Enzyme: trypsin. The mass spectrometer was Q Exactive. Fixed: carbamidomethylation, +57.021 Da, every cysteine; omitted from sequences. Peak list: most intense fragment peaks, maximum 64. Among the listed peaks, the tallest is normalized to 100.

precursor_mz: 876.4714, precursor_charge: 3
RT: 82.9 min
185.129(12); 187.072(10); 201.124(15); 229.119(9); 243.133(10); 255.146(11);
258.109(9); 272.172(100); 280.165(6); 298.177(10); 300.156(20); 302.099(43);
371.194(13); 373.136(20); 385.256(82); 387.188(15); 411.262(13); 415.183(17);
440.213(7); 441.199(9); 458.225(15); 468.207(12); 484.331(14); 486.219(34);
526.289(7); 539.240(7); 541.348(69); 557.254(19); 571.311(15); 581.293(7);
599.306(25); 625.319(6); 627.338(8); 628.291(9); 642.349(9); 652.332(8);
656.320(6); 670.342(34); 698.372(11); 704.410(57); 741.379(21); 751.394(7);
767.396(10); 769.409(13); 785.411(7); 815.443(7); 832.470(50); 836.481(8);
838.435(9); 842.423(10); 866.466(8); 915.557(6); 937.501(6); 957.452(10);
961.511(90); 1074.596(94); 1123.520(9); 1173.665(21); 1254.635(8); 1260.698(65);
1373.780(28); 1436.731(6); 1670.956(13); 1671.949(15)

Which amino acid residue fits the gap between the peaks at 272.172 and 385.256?
Observed 113.084, residue mass 113.084, matched to leucine or isoleucine (L/I).

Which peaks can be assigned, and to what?
272.172 [y(2)+], 385.256 [y(3)+], 541.348 [y(5)+], 704.410 [y(6)+], 832.470 [y(7)+], 961.511 [y(8)+], 1074.596 [y(9)+], 1173.665 [y(10)+], 1260.698 [y(11)+], 1373.780 [y(12)+], 1670.956 [y(15)+], 187.072 [b(2)+], 302.099 [b(3)+], 415.183 [b(4)+], 486.219 [b(5)+], 599.306 [b(6)+], 670.342 [b(7)+], 741.379 [b(8)+], 842.423 [b(9)+], 957.452 [b(10)+], 255.146 [y(2)-NH3+], 815.443 [y(7)-NH3+], 468.207 [b(5)-H2O+], 581.293 [b(6)-H2O+], 652.332 [b(7)-H2O+], 1123.520 [b(12)-H2O+], 1436.731 [b(15)-H2O+], 387.188 [a(4)+], 458.225 [a(5)+], 571.311 [a(6)+], 642.349 [a(7)+], 185.129 [int(IA)], 201.124 [int(SL)], 229.119 [int(DI)], 243.133 [int(LE)], 258.109 [int(EQ)], 280.165 [int(PSL-H2O)], 298.177 [int(PSL)], 300.156 [int(DIA)], 371.194 [int(LEQ)], 411.262 [int(PSLL)], 1671.949 [y(15)+ M+1]

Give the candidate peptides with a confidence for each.
GEDIALAATDPSLLSVLEQYGVLPR (confidence 99%)

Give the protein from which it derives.
Phosphatidylglycerol--prolipoprotein diacylglyceryl transferase (lgt, Q7N8U5), residues 171 to 195.

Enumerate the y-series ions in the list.
y2, y3, y5, y6, y7, y8, y9, y10, y11, y12 and y15.

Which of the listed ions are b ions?
b2, b3, b4, b5, b6, b7, b8, b9 and b10.

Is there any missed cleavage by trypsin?
None.